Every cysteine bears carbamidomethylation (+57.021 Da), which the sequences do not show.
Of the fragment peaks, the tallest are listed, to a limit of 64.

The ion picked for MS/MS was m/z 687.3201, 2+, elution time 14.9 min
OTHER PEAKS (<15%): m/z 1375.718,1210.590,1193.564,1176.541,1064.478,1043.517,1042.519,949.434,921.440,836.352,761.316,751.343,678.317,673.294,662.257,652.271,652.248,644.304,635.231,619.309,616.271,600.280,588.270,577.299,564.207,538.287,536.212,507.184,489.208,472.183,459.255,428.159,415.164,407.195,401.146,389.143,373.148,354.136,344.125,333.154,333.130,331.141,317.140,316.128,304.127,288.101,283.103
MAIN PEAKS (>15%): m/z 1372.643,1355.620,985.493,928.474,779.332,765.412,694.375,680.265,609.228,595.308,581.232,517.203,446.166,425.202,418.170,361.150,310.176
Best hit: YN(-nh3)AGGYAVGIDYK (prob. 70%)
Measured neutral mass: 1372.626 Da
Marked peaks: [(310.18, "y2"), (425.20, "y3"), (538.29, "y4"), (595.31, "y5"), (694.38, "y6"), (765.41, "y7"), (928.47, "y8"), (985.49, "y9"), (1042.52, "y10"), (389.14, "b4"), (446.17, "b5"), (609.23, "b6"), (680.27, "b7"), (779.33, "b8"), (836.35, "b9"), (949.43, "b10"), (1064.48, "b11"), (407.20, "y3-H2O"), (577.30, "y5-H2O"), (428.16, "b5-H2O"), (662.26, "b7-H2O"), (761.32, "b8-H2O"), (304.13, "a3"), (361.15, "a4"), (418.17, "a5"), (581.23, "a6"), (652.27, "a7"), (751.34, "a8"), (921.44, "a10"), (678.32, "precursor-H2O++"), (283.10, "internal N(-nh3)AGG")]

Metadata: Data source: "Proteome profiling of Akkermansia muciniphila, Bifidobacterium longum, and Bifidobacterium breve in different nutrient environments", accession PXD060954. Sample organism: Akkermansia muciniphila ATCC BAA-835. Recorded for this sample: strain: ATCC BAA-835; treatment: monoculture; medium: BHI base medium; material: cell pellet; time: 24 h. Digestion of the proteins employed trypsin. The instrument used was timsTOF Pro.